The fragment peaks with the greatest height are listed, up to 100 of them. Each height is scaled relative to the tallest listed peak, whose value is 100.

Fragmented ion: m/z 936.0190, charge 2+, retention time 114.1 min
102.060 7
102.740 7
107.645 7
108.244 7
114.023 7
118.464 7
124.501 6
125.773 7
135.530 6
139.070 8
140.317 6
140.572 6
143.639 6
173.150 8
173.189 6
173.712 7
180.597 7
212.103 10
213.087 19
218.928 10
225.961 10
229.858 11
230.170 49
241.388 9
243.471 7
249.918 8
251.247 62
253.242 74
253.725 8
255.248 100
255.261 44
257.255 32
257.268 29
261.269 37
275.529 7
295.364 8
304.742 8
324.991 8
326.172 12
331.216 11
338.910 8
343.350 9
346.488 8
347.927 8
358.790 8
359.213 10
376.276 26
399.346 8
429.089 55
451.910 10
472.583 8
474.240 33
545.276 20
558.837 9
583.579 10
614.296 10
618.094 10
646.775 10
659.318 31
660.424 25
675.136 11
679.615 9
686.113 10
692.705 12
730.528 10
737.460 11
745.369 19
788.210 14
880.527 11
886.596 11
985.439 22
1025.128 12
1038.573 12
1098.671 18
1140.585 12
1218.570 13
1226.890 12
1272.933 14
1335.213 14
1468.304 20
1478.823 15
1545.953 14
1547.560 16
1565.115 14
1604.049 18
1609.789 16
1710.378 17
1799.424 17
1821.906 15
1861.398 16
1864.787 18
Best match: [TMT6plex]-EDANNPDILANVK[TMT6plex]
How sure: probable, 90%
Mods: a TMT 6/10/11-plex tag on the N-terminus and a TMT 6/10/11-plex tag on K13 | Molecular formula: C75[13C]8H137N19[15N]2O27 | Calculated mass: 1870.0202 Da | Error: +1.7 ppm | Backbone bonds with an ion: 8 of 12 | Protein match: RRM domain-containing protein (A0A3Q2DX40) | Protein positions: 85-97 | Taxon: Cyprinodon variegatus | Neutral mass: 1870.023 Da
Assigned peaks: 230.170 -> tag ion; 331.216 -> a1; 359.213 -> b1; 376.276 -> y1; 474.240 -> b2; 545.276 -> b3; 659.318 -> b4; 660.424 -> y4; 886.596 -> y6; 985.439 -> b7; 1098.671 -> y8

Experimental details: This one is from Cyprinodon variegatus. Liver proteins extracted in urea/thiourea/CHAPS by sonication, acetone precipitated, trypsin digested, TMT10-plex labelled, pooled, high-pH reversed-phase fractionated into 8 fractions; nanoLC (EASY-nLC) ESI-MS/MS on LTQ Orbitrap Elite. The sample: run type: fraction series; material: liver; sex: male; TMT mix: 5 ethinyl estradiol 100 ng/L pools and 5 solvent control (DMSO) pools; time: 7 days exposure. The proteins had been digested by trypsin. Mass spectrometer: LTQ Orbitrap Elite.